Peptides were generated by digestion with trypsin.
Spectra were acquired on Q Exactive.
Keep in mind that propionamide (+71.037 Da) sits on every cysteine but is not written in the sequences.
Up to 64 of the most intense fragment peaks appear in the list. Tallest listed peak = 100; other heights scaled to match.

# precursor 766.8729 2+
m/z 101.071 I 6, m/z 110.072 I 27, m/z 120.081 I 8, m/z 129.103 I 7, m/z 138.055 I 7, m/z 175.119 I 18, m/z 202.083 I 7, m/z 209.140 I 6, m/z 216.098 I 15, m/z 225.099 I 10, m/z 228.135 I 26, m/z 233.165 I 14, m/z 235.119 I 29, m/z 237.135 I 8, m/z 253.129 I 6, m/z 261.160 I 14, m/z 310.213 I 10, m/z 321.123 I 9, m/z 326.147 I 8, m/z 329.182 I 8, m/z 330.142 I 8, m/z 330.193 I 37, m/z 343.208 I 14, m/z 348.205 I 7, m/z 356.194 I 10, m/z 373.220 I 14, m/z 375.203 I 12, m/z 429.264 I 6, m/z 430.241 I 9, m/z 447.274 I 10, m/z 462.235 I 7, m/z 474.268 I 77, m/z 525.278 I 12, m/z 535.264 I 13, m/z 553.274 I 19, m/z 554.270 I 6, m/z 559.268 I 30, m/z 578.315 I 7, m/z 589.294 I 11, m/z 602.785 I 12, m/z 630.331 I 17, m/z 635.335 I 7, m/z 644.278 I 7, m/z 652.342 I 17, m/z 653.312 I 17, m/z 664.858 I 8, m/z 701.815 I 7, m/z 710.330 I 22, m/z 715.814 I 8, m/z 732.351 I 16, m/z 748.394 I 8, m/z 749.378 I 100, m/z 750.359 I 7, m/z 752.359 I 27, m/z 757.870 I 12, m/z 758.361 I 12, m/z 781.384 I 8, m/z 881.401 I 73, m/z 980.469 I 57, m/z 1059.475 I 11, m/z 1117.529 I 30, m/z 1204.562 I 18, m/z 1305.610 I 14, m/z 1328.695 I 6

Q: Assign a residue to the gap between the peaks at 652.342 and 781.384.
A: Taking the difference yields 129.042, in agreement with glutamate (E), residue mass 129.043.

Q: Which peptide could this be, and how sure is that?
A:
  INTSHVEYDTPTR | 99%

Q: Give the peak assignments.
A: y1 175.119, y3 373.220, y4 474.268, y5 589.294, y6 752.359, y7 881.401, y8 980.469, y9 1117.529, y9²⁺ 559.268, y10 1204.562, y10²⁺ 602.785, y11 1305.610, y11²⁺ 653.312, y12²⁺ 710.330, b2 228.135, b3 329.182, b5 553.274, b6 652.342, b7 781.384, b9 1059.475, y3-NH3 356.194, y12-NH3²⁺ 701.815, b5-H2O 535.264, a5 525.278, parent-H2O²⁺ 757.870, parent-NH3²⁺ 758.361, internal-HV-CO 209.140, internal-NT 216.098, internal-SH 225.099, internal-HV 237.135, internal-TSH 326.147, Imm-H 110.072

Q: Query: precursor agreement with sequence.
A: The theoretical m/z is 766.8706, which gives an error of +3.0 ppm.

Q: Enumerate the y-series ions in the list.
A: y1, y3, y4, y5, y6, y7, y8, y9, y10, y11 and y12.

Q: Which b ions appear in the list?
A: b2, b3, b5, b6, b7 and b9.